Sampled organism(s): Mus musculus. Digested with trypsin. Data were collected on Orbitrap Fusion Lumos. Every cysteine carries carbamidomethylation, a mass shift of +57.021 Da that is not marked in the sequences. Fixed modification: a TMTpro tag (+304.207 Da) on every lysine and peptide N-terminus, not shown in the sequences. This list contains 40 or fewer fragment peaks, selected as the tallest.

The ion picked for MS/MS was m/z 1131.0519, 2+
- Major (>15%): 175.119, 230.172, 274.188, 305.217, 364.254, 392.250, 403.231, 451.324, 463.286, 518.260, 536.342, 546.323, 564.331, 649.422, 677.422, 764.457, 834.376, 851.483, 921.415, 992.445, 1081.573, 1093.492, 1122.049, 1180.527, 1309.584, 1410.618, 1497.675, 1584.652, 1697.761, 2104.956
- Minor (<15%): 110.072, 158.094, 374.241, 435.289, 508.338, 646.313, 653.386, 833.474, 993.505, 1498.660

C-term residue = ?
R = arginine.

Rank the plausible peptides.
#1 SATLSSTESTASGMQDEVR, probability 99%

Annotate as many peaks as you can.
y1-17 = 158.094, y1 = 175.119, y2 = 274.188, whole tag = 305.217, a1 = 364.254, b1 = 392.250, y3 = 403.231, a2 = 435.289, b2 = 463.286, y4 = 518.260, a3 = 536.342, b3-18 = 546.323, b3 = 564.331, y5 = 646.313, a4 = 649.422, b4 = 677.422, b5 = 764.457, b6-18 = 833.474, y7 = 834.376, b6 = 851.483, y8 = 921.415, y9 = 992.445, b8 = 1081.573, y10 = 1093.492, precursor-18(2+) = 1122.049, y11 = 1180.527, y12 = 1309.584, y13 = 1410.618, y14 = 1497.675, y15 = 1584.652, y16 = 1697.761

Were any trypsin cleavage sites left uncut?
There are none.

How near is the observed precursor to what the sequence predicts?
Calculated m/z: 1131.0480; error: +3.5 ppm.